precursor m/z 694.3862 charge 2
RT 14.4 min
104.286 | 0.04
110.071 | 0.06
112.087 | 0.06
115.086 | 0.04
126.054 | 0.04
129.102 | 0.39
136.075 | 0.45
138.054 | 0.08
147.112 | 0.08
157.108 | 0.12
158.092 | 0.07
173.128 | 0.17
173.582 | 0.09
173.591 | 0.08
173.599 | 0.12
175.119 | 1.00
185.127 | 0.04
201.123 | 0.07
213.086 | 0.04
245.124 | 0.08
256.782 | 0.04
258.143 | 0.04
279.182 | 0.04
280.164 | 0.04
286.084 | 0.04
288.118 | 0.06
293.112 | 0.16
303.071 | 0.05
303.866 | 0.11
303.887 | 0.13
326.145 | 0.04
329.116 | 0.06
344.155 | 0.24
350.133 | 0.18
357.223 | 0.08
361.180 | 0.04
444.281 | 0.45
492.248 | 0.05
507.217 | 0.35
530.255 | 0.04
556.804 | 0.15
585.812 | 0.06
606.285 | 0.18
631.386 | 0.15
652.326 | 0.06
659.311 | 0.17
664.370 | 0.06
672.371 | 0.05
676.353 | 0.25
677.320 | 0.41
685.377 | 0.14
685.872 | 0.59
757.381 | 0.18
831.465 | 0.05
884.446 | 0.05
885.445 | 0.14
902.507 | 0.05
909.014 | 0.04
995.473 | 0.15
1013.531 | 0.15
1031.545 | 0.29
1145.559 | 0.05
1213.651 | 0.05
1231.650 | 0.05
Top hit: SLREAAEQKVTR (confidence 0.99)
Formula: C57H102N20O20; Calculated mass: 1386.7579 Da; Mass error: -0.1 ppm; Bonds covered: 9 of 11; Protein: Early endosome antigen 1 (EEA1, Q15075); Protein positions: 184-195; Measured neutral mass: 1386.758 Da; Order taken from the database: S1-L2, A6-E7
Ion assignments: {"y1": 175.119, "y5": 631.386, "y7": 831.465, "y8": 902.507, "y9": 1031.545, "b2": 201.123, "b3": 357.223, "b7": 757.381, "b8": 885.445, "b9": 1013.531, "b10++": 556.804, "b11": 1213.651, "y1-H2O": 157.108, "y1-NH3": 158.092, "y10-NH3++": 585.812, "a2": 173.128, "precursor-H2O++": 685.377, "precursor-NH3++": 685.872, "imm R-NH3": 112.087}

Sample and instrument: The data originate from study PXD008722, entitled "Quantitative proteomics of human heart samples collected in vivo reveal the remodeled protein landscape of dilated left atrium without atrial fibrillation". Species sampled: Homo sapiens. Experimental condition: material: right atrium biopsy; clinical group: mitral valve regurgitation; fraction: 12. Digestion of the proteins employed trypsin. Measured on Q Exactive (HCD).